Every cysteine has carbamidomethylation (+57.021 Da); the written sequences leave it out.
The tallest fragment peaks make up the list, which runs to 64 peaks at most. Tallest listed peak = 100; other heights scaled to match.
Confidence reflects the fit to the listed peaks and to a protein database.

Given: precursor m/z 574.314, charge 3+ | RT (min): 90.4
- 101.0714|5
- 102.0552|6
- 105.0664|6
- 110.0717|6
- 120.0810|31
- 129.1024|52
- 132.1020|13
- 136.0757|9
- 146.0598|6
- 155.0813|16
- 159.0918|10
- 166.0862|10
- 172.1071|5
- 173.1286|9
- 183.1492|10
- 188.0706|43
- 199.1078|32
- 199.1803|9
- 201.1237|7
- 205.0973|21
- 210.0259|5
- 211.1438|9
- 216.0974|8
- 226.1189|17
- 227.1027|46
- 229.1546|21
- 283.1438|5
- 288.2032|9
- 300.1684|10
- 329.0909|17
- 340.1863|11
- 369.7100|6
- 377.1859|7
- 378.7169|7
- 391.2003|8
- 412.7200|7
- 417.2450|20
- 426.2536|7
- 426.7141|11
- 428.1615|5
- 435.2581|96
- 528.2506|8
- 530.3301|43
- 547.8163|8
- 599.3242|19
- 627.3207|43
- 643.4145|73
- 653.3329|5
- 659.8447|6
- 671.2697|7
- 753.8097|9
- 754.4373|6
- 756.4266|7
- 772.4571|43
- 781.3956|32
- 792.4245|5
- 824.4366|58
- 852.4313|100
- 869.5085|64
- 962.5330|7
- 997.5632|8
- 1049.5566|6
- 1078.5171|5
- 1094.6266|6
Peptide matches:
- NGERAVPGAPELLERL (99%)
Calculated mass: 1719.9268 Da
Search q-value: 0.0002
Protein match: Chronophin (PDXP, Q96GD0)
Location: 32-47
Measured neutral mass: 1719.920 Da
Interpreted peaks: 102.0552: immonium E, 132.1020: y1, 155.0813: int(PG), 199.1078: int(PE-CO), 226.1189: int(PGA), 227.1027: int(PE), 288.2032: y2, 340.1863: int(PEL), 391.2003: b8²⁺, 417.2450: y3, 426.2536: y7-H2O²⁺, 435.2581: y7²⁺, 528.2506: b5, 530.3301: y4, 547.8163: y10²⁺, 599.3242: a6, 627.3207: b6, 643.4145: y5, 772.4571: y6, 781.3956: b8, 824.4366: a9, 852.4313: b9, 869.5085: y7, 997.5632: y9, 1094.6266: y10

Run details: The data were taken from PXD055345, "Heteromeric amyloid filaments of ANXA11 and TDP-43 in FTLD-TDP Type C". The analysed material came from Homo sapiens. Conditions of this sample: material: prefrontal cortex, sarkosyl-insoluble filament extract; clinical group: FTLD-TDP type C; extract: sarkosyl-insoluble, chymotrypsin digest; fraction: 3. Peptides were produced with chymotrypsin as the protease. Acquisition: HCD on Q Exactive Plus.